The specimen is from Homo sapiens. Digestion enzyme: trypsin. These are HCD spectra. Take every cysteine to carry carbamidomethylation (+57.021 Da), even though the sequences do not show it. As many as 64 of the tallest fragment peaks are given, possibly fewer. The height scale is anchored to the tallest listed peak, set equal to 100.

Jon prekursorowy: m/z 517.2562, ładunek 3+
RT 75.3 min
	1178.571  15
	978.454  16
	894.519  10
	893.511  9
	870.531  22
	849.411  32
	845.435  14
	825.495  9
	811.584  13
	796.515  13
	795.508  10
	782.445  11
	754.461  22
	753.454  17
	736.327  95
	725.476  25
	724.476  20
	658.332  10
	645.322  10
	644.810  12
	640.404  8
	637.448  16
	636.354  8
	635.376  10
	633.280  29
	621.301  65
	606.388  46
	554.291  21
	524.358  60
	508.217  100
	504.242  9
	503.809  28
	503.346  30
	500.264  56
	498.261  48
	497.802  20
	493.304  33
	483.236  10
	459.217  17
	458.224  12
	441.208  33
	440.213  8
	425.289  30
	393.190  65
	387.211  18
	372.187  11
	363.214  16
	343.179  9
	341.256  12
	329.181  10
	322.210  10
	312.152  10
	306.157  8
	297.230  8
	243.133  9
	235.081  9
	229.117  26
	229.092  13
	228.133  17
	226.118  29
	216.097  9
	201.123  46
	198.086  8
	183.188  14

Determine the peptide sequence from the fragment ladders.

The 3+ precursor ion, m/z 517.2562, has neutral mass 1548.747 Da.

Stepping through the y ions from the C-terminus, beginning from water plus a proton (19.018):
y2 306.157: +287.139 = maybe M + R, or T + W; order not shown
y3 393.190: +87.033 = S
y4 508.217: +115.027 = D
y5 621.301: +113.084 = L/I
y6 736.327: +115.026 = D
y7 849.411: +113.084 = L/I
y8 978.454: +129.043 = E
y10 1178.571: +200.117 = maybe L/I + S, or T + V; order not shown
From: last y ion; to: whole peptide (MH+); difference: 371.18 = a gap of unknown composition

From the N-terminus, the b series, with one proton (1.007) as its origin:
b? 372.187: +371.180 = a gap of unknown composition
b? 459.217: +87.030 = S

From b 459.217, y 978.454 and the neutral mass: 113.09 = L/I

Reading, N- to C-terminus: [gap 371.180]SLELDLDS[gap 287.139] (unresolved stretches are given as masses). L stands for leucine or isoleucine, which have the same mass.

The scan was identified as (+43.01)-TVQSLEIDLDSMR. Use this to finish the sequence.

371.180: (+43.01)-TVQ, 371.180 by calculation
287.139: MR, 287.142 by calculation
The peptide's calculated mass is 1548.745 Da.

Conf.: confident
Peaks accounted for:
306.16 → y2
393.19 → y3
508.22 → y4
621.30 → y5
736.33 → y6
849.41 → y7
978.45 → y8
1178.57 → y10
372.19 → b3
459.22 → b4
644.81 → y11-18^2
226.12 → b2-18
441.21 → b4-18
554.29 → b5-18
329.18 → internal QSL
458.22 → internal QSLE